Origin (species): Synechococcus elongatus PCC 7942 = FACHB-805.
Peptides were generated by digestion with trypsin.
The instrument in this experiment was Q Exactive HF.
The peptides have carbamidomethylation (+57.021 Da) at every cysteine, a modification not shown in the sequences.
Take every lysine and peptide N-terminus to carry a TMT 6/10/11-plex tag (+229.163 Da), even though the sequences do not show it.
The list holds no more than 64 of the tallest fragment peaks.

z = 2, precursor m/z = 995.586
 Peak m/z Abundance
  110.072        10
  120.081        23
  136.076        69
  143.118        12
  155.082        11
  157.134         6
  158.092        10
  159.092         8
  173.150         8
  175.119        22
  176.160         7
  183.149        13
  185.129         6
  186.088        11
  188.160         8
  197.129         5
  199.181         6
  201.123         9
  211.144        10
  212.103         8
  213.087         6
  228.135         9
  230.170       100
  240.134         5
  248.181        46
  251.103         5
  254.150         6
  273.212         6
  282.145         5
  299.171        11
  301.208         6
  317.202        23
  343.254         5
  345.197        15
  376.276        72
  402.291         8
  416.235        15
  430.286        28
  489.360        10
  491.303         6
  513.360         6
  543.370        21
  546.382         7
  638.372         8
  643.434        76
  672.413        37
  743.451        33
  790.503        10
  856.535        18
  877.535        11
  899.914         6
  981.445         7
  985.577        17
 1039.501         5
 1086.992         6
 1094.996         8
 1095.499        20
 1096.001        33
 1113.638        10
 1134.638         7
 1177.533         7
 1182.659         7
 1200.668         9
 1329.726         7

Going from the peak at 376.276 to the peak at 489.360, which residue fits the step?
The difference is 113.084, which corresponds to leucine or isoleucine (L/I), residue mass 113.084.

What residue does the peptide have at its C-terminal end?
It is lysine (K).

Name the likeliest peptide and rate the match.
SLLEALEQSFPGIK (0.99)

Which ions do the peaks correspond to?
y1 +K	376.276
y2 +I	489.360
y3 +G	546.382
y4 +P	643.434
y5 +F	790.503
y6 +S	877.535
y8 +EQ	1134.638
b1 +S	317.202
b2 +L	430.286
b3 +L	543.370
b4 +E	672.413
b5 +A	743.451
b6 +L	856.535
b7 +E	985.577
b8 +Q	1113.638
b9 +S	1200.668
b9-18	1182.659
b10-18	1329.726
a2	402.291
internal PG	155.082
internal AL-28	157.134
internal AL	185.129
immonium F	120.081
cleaved tag	230.170

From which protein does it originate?
Uncharacterized protein (Synpcc7942_1781, Q31MA8), residues 30 to 43.

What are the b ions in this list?
b1, b2, b3, b4, b5, b6, b7, b8 and b9.

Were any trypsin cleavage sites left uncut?
Missed sites: 0.